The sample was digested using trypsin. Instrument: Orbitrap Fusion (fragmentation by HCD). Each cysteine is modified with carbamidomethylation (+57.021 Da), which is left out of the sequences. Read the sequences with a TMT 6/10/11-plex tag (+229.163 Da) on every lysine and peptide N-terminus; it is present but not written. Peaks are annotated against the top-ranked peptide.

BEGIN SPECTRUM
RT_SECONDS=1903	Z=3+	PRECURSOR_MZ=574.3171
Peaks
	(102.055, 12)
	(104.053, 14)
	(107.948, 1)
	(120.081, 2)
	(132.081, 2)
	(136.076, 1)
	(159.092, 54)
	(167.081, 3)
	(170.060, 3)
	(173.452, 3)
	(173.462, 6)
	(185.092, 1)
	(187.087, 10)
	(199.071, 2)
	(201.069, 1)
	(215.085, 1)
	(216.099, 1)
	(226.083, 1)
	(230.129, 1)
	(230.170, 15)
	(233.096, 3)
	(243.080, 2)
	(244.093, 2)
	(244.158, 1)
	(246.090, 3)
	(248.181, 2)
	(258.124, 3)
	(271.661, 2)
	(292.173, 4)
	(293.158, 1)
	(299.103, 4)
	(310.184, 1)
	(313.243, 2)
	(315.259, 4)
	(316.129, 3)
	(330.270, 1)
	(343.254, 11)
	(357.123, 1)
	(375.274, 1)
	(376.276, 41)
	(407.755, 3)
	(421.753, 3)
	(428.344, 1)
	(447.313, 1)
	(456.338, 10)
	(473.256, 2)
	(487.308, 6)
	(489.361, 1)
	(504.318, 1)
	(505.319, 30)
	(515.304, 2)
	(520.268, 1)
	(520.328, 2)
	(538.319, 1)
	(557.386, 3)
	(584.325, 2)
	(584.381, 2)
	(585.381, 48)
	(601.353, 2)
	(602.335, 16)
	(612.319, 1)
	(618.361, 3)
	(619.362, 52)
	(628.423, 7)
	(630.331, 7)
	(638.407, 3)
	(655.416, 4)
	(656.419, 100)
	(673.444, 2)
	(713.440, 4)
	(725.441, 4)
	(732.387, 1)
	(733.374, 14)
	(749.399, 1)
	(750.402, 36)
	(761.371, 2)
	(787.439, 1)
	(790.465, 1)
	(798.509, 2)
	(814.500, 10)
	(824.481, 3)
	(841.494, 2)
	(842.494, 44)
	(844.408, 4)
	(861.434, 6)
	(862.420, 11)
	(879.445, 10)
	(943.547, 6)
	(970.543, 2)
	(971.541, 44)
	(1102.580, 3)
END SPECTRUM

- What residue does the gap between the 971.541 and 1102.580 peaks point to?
  A residue mass of 131.040, that of methionine (M), matches the observed gap of 131.039.

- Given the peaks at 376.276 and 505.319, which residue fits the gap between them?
  It works out to 129.043, which fits glutamate (E) (residue mass 129.043).

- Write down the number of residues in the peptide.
  A total of 10 residues.

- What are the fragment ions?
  [(102.06, "imm(E)"), (104.05, "imm(M)"), (159.09, "imm(W)"), (216.10, "internal NE-CO"), (226.08, "internal NE-H2O"), (230.13, "internal AW-CO"), (230.17, "tag ion"), (244.09, "internal NE"), (244.16, "y(2)-H2O(2+)"), (246.09, "internal MN"), (258.12, "internal AW"), (310.18, "y(3)(2+)"), (315.26, "a(1)"), (316.13, "internal WE"), (343.25, "b(1)"), (376.28, "y(1)"), (428.34, "a(2)"), (456.34, "b(2)"), (487.31, "y(2)-H2O"), (505.32, "y(2)"), (557.39, "a(3)"), (585.38, "b(3)"), (601.35, "y(3)-H2O"), (602.34, "y(3)-NH3"), (619.36, "y(3)"), (628.42, "a(4)"), (638.41, "b(4)-H2O"), (656.42, "b(4)"), (732.39, "y(4)-H2O"), (733.37, "y(4)-NH3"), (750.40, "y(4)"), (814.50, "a(5)"), (824.48, "b(5)-H2O"), (842.49, "b(5)"), (861.43, "y(5)-H2O"), (862.42, "y(5)-NH3"), (879.45, "y(5)"), (943.55, "a(6)"), (971.54, "b(6)"), (1102.58, "b(7)")]

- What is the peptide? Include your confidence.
  ILEAWEMNEK
P(correct): 99%

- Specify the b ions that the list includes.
  b1, b2, b3, b4, b5, b6 and b7.

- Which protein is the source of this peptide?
  Serine/threonine-protein phosphatase 6 regulatory subunit 3 (PPP6R3, Q5H9R7), residues 437 to 446.

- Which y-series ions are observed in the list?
  y1, y2, y3, y4 and y5.